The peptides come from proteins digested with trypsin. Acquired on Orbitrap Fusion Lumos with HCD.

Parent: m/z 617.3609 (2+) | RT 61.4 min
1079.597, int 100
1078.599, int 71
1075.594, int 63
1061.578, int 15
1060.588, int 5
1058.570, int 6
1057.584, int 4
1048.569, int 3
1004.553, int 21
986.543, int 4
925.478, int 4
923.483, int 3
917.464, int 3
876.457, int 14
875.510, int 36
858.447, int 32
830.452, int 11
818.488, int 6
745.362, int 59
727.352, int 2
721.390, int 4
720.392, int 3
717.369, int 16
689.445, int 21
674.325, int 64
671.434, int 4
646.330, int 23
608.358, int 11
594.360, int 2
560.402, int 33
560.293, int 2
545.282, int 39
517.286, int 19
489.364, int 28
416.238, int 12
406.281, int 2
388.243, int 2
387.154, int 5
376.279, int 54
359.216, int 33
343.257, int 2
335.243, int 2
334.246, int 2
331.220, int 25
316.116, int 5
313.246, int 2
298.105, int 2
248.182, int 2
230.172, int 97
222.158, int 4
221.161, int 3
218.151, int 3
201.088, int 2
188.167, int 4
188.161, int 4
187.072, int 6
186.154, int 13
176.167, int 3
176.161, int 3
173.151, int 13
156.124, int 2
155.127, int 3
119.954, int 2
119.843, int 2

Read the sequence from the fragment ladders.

Precursor (2+) at m/z 617.3609: neutral mass 1232.707 Da.

In the y series, reading runs from the C-terminus and begins at water plus a proton (19.018):
y1 376.279: +357.261 = K(+229.16)
y2 489.364: +113.085 = L/I
y3 560.402: +71.038 = A
y4 689.445: +129.043 = E
y5 818.488: +129.043 = E
y6 875.510: +57.022 = G
What is left from the last y ion to MH+: 358.20 = E with the terminal +229.16

Reading from the N-terminal end, the b series starts at a proton (1.007):
b1 359.216: +358.209 = E with the terminal +229.16
b2 416.238: +57.022 = G
b3 545.282: +129.044 = E
b4 674.325: +129.043 = E
b5 745.362: +71.037 = A
b6 858.447: +113.085 = L/I
From the end of the b ladder to the whole peptide (MH+, less water): 357.26 = K(+229.16)

The peptide assignment is [TMT6plex]-EGEEALK[TMT6plex], for which the calculated mass is 1232.702 Da. The mass differences alone cannot distinguish L from I.

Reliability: confident, 99%
Marked peaks:
y(1): 376.279
y(2): 489.364
y(3): 560.402
y(4): 689.445
y(5): 818.488
y(6): 875.510
b(1): 359.216
b(2): 416.238
b(3): 545.282
b(4): 674.325
b(5): 745.362
b(6): 858.447
y(4)-H2O: 671.434
b(5)-H2O: 727.352
a(1): 331.220
a(2): 388.243
a(3): 517.286
a(4): 646.330
a(5): 717.369
a(6): 830.452
precursor-H2O++: 608.358
int(GE): 187.072
int(EA): 201.088
int(GEE-H2O): 298.105
int(GEE): 316.116
int(GEEA): 387.154
whole tag: 230.172